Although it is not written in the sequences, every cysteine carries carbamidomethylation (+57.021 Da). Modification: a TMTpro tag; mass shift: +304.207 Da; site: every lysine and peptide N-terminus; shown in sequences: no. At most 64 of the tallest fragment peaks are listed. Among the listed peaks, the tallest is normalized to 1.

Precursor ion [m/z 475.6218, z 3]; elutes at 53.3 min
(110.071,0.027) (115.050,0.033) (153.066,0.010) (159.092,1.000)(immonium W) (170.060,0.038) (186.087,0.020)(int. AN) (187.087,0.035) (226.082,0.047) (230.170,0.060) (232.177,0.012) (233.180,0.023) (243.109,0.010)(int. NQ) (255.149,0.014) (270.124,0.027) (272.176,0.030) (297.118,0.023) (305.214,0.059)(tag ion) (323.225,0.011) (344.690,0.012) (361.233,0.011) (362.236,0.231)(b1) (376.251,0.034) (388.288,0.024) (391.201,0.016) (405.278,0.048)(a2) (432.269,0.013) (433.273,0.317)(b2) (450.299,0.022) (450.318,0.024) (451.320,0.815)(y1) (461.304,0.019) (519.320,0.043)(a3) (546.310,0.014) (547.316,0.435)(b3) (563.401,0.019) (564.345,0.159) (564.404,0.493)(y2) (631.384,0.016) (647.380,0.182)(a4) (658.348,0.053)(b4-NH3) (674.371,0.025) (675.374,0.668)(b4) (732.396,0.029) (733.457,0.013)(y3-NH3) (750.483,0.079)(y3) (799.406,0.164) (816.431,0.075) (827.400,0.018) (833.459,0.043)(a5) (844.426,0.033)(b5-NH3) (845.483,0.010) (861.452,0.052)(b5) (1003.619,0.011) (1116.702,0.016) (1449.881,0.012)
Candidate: GANQWIK (99%)
PTMs: only the fixed ones | Theoretical neutral mass: 1423.8433 Da | Explained intensity: 80% | Bond coverage: 6 of 6 | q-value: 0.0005 | Order not shown by the fragments: none

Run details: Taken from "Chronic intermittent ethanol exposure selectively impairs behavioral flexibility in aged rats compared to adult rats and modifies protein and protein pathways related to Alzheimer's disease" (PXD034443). In terms of species, the sample is from Rattus norvegicus. Conditions of this sample: material: hippocampus; time: young adult (8 weeks old at start); tmt mix: ethanol gavage and water gavage rats; fraction: 13. Peptides were generated by digestion with trypsin. Mass spectrometer: Q Exactive HF.